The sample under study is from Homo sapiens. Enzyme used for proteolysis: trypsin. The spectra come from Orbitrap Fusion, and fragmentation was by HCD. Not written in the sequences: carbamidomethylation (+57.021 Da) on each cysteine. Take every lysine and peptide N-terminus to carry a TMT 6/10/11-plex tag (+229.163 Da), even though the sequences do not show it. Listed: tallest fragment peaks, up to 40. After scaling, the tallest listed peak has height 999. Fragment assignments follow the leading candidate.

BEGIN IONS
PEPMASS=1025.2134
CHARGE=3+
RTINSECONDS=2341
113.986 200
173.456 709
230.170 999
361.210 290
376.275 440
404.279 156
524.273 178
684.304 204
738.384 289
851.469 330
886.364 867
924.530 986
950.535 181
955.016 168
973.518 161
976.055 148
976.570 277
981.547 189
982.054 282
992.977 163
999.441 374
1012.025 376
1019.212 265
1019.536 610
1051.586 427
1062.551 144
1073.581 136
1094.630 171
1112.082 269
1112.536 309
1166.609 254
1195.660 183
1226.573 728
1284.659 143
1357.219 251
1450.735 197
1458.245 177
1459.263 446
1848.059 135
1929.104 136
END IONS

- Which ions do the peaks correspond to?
  376.275 = y1 +K, 738.384 = y4 +CAM, 851.469 = y5 +I, 950.535 = y6 +V, 1051.586 = y7 +T, 1166.609 = y8 +D, 1848.059 = y12, 924.530 = y12 2+, 981.547 = y13 2+ +N, 1094.630 = y15 2+ +LL, 1195.660 = y17 2+ +SD, 1357.219 = y19 2+ +YC, 361.210 = b1 +M, 524.273 = b2 +Y, 684.304 = b3 +C, 886.364 = b5 +SD, 999.441 = b6 +L, 1112.536 = b7 +L, 1226.573 = b8 +N, 1012.025 = b13 2+, 1062.551 = b14 2+ +T, 1112.082 = b15 2+ +V, 1019.212 = p-H2O 3+, 1019.536 = p-NH3 3+, 230.170 = tag ion, 982.054 = y13 2+ isotope

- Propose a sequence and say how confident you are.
  * MYCSDLLNPNLKDTVICAMK (very high)

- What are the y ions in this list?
  y1, y4, y5, y6, y7, y8, y12, y13, y15, y17 and y19.

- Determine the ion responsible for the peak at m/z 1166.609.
  At m/z 1166.609 the ion is y8, which denotes the last 8 residues (DTVICAMK), charge 1+.

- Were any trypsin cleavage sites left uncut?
  The chain stayed uncut after K12, which makes 1.

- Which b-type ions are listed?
  b1, b2, b3, b5, b6, b7, b8, b13, b14 and b15.